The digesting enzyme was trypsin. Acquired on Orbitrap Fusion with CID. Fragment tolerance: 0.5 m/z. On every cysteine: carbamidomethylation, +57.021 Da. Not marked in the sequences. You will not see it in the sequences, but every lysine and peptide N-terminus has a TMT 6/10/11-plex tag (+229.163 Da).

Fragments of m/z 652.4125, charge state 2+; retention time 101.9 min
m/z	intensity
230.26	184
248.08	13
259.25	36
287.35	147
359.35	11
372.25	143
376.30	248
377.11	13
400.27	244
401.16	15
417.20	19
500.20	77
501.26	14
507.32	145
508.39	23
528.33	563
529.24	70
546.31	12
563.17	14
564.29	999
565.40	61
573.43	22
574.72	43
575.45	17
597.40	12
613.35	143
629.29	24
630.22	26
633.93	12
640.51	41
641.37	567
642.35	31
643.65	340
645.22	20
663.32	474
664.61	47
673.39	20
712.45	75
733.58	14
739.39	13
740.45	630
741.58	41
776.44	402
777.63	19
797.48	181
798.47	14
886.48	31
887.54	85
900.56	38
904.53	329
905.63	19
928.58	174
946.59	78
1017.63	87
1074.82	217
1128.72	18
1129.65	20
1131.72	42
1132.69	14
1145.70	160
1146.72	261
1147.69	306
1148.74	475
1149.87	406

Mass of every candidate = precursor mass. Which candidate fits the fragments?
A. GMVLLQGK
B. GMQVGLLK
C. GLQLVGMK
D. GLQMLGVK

Choose C, GLQLVGMK. Matched b and y ions: 6 for A, 7 for B, 14 for C and 9 for D.

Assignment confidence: 99%
What each peak is: 259.25 -> a1; 287.35 -> b1; 372.25 -> a2; 376.30 -> y1; 377.11 -> y1 M+1; 400.27 -> b2; 401.16 -> b2 M+1; 507.32 -> y2; 508.39 -> y2 M+1; 528.33 -> b3; 529.24 -> b3 M+1; 564.29 -> y3; 565.40 -> y3 M+1; 613.35 -> a4; 641.37 -> b4; 642.35 -> b4 M+1; 643.65 -> precursor-H2O++; 663.32 -> y4; 712.45 -> a5; 740.45 -> b5; 741.58 -> b5 M+1; 776.44 -> y5; 777.63 -> y5 M+1; 797.48 -> b6; 798.47 -> b6 M+1; 886.48 -> y6-H2O; 887.54 -> y6-NH3; 900.56 -> a7; 904.53 -> y6; 905.63 -> y6 M+1; 928.58 -> b7; 1017.63 -> y7